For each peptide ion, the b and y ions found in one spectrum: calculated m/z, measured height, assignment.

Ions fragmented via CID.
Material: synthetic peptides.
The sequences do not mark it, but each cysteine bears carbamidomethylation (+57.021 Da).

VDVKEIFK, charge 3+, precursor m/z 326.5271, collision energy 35
147.113	20	y1
215.103	100	b2
286.158	10	b5++
294.181	30	y2
332.705	10	y5++
382.239	390	y6++
407.265	20	y3
439.753	999	y7++
536.308	20	y4

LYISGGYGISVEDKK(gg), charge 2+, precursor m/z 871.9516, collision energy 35
261.156	100	y1
277.155	80	b2
389.251	190	y2
390.239	90	b3
466.756	30	y7++
477.271	40	b4
504.278	180	y3
534.292	30	b5
576.798	20	y9++
591.314	60	b6
605.309	30	y10++
633.320	320	y4
677.336	270	y12++
732.389	220	y5
733.878	440	y13++
741.877	70	b14++
754.377	150	b7
811.398	150	b8
815.410	789	y14++
819.421	999	y6
924.483	200	b9
932.505	160	y7
989.526	539	y8
1011.515	40	b10
1110.583	70	b11
1152.589	160	y9
1209.611	170	y10
1239.626	80	b12
1266.632	310	y11
1353.664	340	y12
1354.652	320	b13
1466.749	100	y13
1482.747	90	b14

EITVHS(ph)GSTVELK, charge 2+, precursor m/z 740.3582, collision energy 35
243.134	40	b2
260.197	509	y2
338.697	80	y6++
344.182	80	b3
374.157	250	b6++
389.239	310	y3
443.250	210	b4
450.707	70	y8++
488.308	250	y4
496.708	180	b9++
519.237	579	y9++
546.242	100	b10++
568.771	310	y10++
580.309	380	b5
589.356	430	y5
610.763	270	b11++
619.295	759	y11++
667.305	410	b12++
675.837	529	y12++
676.388	999	y6
733.409	80	y7
891.361	60	b8
900.407	659	y8
992.408	20	b9
1037.466	669	y9
1091.477	130	b10
1136.535	80	y10
1220.520	360	b11
1237.582	40	y11
1333.604	420	b12
1350.667	70	y12

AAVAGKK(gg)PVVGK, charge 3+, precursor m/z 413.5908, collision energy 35
143.081	70	b2
242.150	80	b3
250.166	10	y5++
303.203	10	y3
313.187	50	b4
370.724	60	b7++
371.235	20	y6++
402.271	30	y4
435.282	10	y7++
463.793	370	y8++
498.303	30	b6
499.324	999	y5
518.319	10	b10++
548.846	769	y10++
584.364	80	y11++

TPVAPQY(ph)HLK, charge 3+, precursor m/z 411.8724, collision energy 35
147.113	46	y1
199.108	186	b2
260.197	23	y2
298.176	93	b3
369.213	116	b4
397.256	372	y3
433.202	999	y6++
468.721	534	y7++
487.710	70	b8++
518.255	883	y8++
544.252	139	b9++
566.781	744	y9++
594.325	23	b6
640.285	93	y4
865.397	70	y6
936.434	23	y7

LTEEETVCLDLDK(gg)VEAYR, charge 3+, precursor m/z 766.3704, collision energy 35
319.169	10	y5++
338.182	40	y2
344.182	20	b3
409.219	80	y3
440.238	70	y6++
473.224	50	b4
497.751	50	y7++
538.262	180	y4
554.293	100	y8++
602.267	60	b5
611.807	100	y9++
637.330	200	y5
668.349	90	y10++
703.314	50	b6
748.364	679	y11++
797.898	120	y12++
802.383	40	b7
830.890	10	b13++
848.422	330	y13++
879.468	30	y6
880.425	40	b14++
912.943	180	y14++
944.946	90	b15++
962.414	30	b8
977.465	180	y15++
980.464	30	b16++
994.495	50	y7
1041.986	999	y16++
1061.996	40	b17++
1075.498	40	b9
1092.510	150	y17++
1107.579	10	y8
1190.525	20	b10
1222.606	20	y9
1335.690	10	y10
1495.721	10	y11

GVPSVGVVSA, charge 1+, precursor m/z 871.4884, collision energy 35
440.250	50	b5
497.272	20	b6
531.314	40	y6
596.340	280	b7
695.409	689	b8
715.398	999	y8
782.441	460	b9
814.467	10	y9

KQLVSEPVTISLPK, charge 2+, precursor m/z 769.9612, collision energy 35
244.166	220	y2
257.161	40	b2
357.250	50	y3
370.245	70	b3
427.771	30	y8++
441.258	30	b8++
444.282	150	y4
469.313	240	b4
491.782	10	b9++
535.808	20	y10++
556.345	70	b5
557.366	110	y5
585.342	20	y11++
591.840	30	b11++
658.413	120	y6
685.388	320	b6
696.909	549	b13++
705.914	80	y13++
757.482	20	y7
854.535	949	y8
881.509	100	b8
982.557	60	b9
983.577	280	y9
1070.609	999	y10
1095.641	120	b10
1169.678	500	y11
1182.673	70	b11
1282.762	539	y12
1295.757	539	b12
1392.810	10	b13
1410.820	150	y13